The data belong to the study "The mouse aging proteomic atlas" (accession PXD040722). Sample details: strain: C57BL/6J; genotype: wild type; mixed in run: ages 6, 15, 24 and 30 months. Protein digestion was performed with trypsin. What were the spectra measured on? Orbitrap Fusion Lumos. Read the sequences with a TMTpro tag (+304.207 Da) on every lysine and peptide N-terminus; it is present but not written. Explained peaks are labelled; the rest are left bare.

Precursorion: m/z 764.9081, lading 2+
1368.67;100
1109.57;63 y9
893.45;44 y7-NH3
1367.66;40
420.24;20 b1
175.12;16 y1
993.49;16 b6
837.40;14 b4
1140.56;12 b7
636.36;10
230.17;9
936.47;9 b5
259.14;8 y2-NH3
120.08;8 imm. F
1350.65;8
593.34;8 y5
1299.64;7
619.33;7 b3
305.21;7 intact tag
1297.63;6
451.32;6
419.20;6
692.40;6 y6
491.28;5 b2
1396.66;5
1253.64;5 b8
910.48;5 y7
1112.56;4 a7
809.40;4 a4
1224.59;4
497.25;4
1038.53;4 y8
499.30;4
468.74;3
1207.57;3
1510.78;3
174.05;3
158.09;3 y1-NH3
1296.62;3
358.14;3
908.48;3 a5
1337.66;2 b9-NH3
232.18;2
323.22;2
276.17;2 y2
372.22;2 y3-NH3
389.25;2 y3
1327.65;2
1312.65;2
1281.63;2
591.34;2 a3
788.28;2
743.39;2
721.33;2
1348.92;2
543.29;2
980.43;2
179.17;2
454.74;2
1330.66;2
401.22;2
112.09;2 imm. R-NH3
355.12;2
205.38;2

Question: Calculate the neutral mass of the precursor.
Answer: 1527.802 Da. Working: subtract the proton mass 1.00728 from the m/z, then multiply by 2.

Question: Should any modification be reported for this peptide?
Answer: Yes, it has dioxidation on W4.

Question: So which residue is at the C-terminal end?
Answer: It is arginine (R).

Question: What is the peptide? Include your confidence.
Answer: DAQW[Dioxidation]VGFITR (good)

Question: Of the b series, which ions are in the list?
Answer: b1, b2, b3, b4, b5, b6, b7 and b8.

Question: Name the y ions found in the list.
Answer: y1, y2, y3, y5, y6, y7, y8 and y9.

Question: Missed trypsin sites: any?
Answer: No missed cleavages.

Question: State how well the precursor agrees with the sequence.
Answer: Since the calculated m/z is 764.9076, the error works out to +0.7 ppm.